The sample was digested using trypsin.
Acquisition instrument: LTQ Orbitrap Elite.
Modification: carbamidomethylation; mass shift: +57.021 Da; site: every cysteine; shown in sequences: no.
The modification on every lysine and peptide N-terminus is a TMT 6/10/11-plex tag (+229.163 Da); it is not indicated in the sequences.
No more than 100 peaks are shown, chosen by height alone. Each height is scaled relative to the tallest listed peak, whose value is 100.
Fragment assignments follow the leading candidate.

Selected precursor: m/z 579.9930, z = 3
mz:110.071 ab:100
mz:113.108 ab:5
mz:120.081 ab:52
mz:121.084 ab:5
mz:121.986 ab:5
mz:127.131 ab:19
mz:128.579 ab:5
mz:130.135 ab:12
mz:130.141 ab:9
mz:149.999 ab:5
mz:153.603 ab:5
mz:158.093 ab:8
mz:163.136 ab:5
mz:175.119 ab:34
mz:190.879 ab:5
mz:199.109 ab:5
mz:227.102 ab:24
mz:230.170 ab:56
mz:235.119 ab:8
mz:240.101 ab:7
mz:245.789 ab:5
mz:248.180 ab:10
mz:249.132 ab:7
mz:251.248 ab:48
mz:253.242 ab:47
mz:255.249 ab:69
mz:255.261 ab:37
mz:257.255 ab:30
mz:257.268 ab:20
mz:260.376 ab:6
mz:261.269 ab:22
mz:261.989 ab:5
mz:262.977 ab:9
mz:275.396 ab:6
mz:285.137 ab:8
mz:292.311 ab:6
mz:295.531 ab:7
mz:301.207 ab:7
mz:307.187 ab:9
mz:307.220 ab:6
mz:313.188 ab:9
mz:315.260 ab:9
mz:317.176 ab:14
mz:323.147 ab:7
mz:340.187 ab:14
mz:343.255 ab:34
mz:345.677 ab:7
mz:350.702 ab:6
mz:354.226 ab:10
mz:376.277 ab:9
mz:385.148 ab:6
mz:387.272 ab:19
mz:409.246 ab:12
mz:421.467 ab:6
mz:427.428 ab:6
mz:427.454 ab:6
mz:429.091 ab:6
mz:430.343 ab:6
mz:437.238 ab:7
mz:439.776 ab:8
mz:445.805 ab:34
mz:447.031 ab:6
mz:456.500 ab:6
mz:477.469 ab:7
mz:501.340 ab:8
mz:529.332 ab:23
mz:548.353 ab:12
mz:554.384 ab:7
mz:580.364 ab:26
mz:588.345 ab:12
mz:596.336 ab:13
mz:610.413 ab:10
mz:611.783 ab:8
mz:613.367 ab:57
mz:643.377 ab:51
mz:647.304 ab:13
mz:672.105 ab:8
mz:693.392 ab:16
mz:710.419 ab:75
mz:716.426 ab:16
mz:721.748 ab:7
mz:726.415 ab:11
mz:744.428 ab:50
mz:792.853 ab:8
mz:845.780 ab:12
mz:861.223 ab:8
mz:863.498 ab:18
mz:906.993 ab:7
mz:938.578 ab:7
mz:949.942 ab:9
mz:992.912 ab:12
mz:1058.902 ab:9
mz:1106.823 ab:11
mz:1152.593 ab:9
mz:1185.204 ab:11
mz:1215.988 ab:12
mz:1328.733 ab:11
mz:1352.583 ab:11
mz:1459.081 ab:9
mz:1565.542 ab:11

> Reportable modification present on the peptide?
None to report.

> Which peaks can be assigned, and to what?
110.071,H immonium
120.081,F immonium
121.084,F immonium isotope
127.131,reporter
130.135,reporter
130.141,reporter
158.093,y1-NH3
175.119,y1
230.170,intact tag
307.187,y5++
315.260,a1
340.187,internal PEL
343.255,b1
387.272,y3
437.238,internal PPEL
501.340,a2
529.332,b2
596.336,y5-NH3
613.367,y5
643.377,b3
693.392,y6-NH3
710.419,y6
716.426,a4
726.415,b4-H2O
744.428,b4

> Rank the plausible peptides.
#1 LWNTFHPPELVR - very high

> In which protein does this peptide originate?
Aldo-keto reductase family 1 member D1 (A0A3Q2CBN5), residues 88 to 99 (not unique: other genes encoding it, 1).